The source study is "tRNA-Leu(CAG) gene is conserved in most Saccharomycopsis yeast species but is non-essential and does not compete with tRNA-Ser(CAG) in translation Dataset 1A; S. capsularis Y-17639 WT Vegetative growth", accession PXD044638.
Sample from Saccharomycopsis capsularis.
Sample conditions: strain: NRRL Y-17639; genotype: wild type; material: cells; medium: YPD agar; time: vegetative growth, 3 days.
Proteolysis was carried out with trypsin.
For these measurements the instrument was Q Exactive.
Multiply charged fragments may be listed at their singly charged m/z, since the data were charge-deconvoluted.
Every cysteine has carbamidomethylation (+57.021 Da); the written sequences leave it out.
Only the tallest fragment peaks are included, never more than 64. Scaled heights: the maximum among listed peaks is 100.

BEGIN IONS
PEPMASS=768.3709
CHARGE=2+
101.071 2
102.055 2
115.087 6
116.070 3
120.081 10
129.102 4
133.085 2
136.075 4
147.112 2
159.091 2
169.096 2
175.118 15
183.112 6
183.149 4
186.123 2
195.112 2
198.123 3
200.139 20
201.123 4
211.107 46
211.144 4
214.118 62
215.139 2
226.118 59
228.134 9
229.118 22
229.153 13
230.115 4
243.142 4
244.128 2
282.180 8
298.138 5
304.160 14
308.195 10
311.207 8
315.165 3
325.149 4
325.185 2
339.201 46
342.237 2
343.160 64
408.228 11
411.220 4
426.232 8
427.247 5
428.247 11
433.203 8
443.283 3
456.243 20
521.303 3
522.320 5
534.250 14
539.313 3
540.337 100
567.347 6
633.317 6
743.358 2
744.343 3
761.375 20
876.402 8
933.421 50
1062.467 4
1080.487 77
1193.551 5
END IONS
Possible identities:
- (ac)-SVNIFGDQVTEER, 99%
Modified residues: acetylation on the N-terminus | Elemental formula: C65H102N18O25 | Share of listed intensity explained: 57% | Bonds covered: 11 of 12 | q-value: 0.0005 | Precursor neutral mass: 1534.727 Da
Marked peaks:
ion	m/z
imm Q	101.07
a1	102.06
imm F	120.08
y1	175.12
internal VN-28	186.12
internal NI-28	200.14
a2	201.12
b2-18	211.11
internal VN	214.12
internal NI	228.13
b2	229.12
y2	304.16
a3	315.17
b3-18	325.15
b3	343.16
a4	428.25
y3	433.20
b4	456.24
y4	534.25
y5	633.32
y6-18	743.36
y6-17	744.34
y6	761.38
y7	876.40
y8	933.42
y9	1080.49